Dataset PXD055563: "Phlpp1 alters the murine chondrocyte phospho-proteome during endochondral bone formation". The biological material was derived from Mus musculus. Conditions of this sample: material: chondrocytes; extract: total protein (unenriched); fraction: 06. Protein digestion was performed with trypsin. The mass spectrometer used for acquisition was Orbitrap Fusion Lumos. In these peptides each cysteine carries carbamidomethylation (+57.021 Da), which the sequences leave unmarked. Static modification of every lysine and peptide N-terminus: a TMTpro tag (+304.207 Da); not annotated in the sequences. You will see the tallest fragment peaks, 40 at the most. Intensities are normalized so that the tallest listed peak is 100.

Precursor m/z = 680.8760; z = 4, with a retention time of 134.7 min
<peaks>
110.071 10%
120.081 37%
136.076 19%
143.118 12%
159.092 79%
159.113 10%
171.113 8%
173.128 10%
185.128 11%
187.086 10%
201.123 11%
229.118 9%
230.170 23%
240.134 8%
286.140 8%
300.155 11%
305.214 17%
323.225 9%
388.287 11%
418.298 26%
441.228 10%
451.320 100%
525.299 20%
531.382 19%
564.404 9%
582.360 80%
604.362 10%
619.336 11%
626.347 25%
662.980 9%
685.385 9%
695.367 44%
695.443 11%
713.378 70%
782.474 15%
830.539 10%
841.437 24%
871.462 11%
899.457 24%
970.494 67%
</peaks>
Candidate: GYTSWAIGLSVADLAESIMK
Certainty: 0.90
Other candidates: none in contention
PTMs: only the fixed ones; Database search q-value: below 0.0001; Protein match: L-lactate dehydrogenase A chain (Ldha, P06151); Organism: Mus musculus; Neutral mass: 2719.475 Da; Order not shown by the fragments: G1-Y2, I7-E16
Peaks accounted for: 451.320 is y1 | 582.360 is y2 | 695.443 is y3 | 782.474 is y4 | 525.299 is b2 | 626.347 is b3 | 713.378 is b4 | 899.457 is b5 | 970.494 is b6 | 695.367 is b4-H2O | 685.385 is a4 | 871.462 is a5 | 143.118 is internal IG-CO | 171.113 is internal IG | 173.128 is internal LS-CO | 185.128 is internal AI | 201.123 is internal LS | 229.118 is internal DL | 286.140 is internal VAD | 300.155 is internal ADL | 136.076 is immonium Y | 159.092 is immonium W | 305.214 is cleaved tag